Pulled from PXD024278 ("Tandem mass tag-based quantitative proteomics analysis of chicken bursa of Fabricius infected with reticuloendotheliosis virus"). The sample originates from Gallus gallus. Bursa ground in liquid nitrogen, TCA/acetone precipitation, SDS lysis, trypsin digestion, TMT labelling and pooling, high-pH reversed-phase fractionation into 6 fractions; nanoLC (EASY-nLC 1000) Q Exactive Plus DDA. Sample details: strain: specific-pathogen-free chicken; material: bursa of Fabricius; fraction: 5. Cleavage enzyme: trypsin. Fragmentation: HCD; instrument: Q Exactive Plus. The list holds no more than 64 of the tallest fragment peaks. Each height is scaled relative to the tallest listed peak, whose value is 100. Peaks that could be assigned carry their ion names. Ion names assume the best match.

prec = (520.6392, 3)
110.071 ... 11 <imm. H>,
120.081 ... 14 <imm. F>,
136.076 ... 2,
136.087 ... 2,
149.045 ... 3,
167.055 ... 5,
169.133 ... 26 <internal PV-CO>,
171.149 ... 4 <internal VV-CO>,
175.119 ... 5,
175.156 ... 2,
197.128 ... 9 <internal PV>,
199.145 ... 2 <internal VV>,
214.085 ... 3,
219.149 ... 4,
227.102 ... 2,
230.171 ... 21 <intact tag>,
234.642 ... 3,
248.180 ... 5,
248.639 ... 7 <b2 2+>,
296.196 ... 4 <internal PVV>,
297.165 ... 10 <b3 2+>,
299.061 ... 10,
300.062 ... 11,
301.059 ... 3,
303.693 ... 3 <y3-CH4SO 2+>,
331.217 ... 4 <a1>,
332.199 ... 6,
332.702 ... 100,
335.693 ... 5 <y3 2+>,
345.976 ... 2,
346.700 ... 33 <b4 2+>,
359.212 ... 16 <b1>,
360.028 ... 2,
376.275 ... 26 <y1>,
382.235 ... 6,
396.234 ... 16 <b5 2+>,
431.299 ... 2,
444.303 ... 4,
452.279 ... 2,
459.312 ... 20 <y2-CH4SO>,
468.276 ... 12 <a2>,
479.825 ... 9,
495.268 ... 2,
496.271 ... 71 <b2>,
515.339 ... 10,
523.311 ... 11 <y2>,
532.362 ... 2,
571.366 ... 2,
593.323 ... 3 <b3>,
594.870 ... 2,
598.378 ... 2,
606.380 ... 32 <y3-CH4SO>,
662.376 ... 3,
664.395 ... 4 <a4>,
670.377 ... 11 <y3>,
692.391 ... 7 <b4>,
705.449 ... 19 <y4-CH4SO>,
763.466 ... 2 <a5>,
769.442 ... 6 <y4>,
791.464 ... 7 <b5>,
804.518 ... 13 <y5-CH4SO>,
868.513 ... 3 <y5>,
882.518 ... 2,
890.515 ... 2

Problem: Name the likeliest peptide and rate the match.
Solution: (tmt)-EHPVVVFM(ox)K(tmt) (confidence 0.99)

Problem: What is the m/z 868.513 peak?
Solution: m/z 868.513 corresponds to y5, i.e. the last 5 residues (VVFMK), charge 1+.

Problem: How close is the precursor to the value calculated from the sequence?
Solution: The theoretical value, m/z 520.6388, yields a relative error of +0.7 ppm.

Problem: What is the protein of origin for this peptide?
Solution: Glutaredoxin-related protein 5, mitochondrial (GLRX5, Q5ZK23), residues 56 to 64.